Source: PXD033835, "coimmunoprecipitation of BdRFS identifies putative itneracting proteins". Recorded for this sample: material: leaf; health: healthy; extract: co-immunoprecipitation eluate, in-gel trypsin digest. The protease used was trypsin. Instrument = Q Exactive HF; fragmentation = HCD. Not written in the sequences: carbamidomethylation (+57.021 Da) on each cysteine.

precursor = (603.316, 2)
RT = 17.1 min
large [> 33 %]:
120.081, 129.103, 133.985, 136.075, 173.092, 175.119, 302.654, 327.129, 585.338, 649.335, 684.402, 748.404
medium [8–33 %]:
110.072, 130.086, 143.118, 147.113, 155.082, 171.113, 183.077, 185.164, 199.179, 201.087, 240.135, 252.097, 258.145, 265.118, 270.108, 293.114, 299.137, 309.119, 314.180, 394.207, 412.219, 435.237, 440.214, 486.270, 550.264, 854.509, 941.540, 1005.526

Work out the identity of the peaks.
175.119 is y_1 +R, 435.237 is y_3 +M[+15.9949]I, 550.264 is y_4 +D, 649.335 is y_5 +V, 748.404 is y_6 +V, 201.087 is b_2 +EA, 585.338 is y_5-CH4SO, 684.402 is y_6-CH4SO, 854.509 is y_8-CH4SO, 941.540 is y_9-CH4SO, 183.077 is b_2-H2O, 270.108 is b_3-H2O, 327.129 is b_4-H2O, 440.214 is b_5-H2O, 173.092 is a_2, 240.135 is int(SGL-H2O), 258.145 is int(SGL)

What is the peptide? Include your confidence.
EASGLVVDM[+15.9949]IR 0.99

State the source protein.
RuvB-like helicase (LOC100835511, I1HT67), residues 47 to 57.

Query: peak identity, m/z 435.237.
For m/z 435.237, the assignment is y_3: the last 3 residues (MIR), charge 1+.